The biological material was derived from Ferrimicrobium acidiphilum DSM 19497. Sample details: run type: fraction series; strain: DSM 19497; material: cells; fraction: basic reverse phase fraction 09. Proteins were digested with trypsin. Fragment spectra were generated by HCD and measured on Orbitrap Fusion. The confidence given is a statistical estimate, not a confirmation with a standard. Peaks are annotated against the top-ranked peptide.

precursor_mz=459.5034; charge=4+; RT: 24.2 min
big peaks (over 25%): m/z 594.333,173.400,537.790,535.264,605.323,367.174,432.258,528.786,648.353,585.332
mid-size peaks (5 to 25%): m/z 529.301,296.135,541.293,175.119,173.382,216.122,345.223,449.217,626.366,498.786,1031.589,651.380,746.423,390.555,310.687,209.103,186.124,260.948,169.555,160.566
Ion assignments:
- 175.119: y1 +R
- 345.223: y3 +AV
- 432.258: y4 +S
- 626.366: y6 +PP
- 537.790: y9++ +YRE
- 594.333: y10++ +L
- 296.135: b3 +SAH
- 367.174: b4 +A
- 535.264: b6 +PA
- 648.353: b7 +L
- 605.323: b11++
- 528.786: y9-H2O++
- 585.332: y10-H2O++
- 209.103: internal AH
- 449.217: internal YRE
Likeliest peptide: SAHAPALLYREPPSAVR
Reliability: near certain, 99%
Elemental formula: C82H131N25O23
Calculated monoisotopic mass: 1833.9850 Da
Precursor error: -0.3 ppm
Intensity explained: 65%
Cleavages seen: 9 of 16
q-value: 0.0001
Source protein: Ribonuclease G (rng, A0A0D8FY37)
Protein positions: 299-315
Measured neutral mass: 1833.984 Da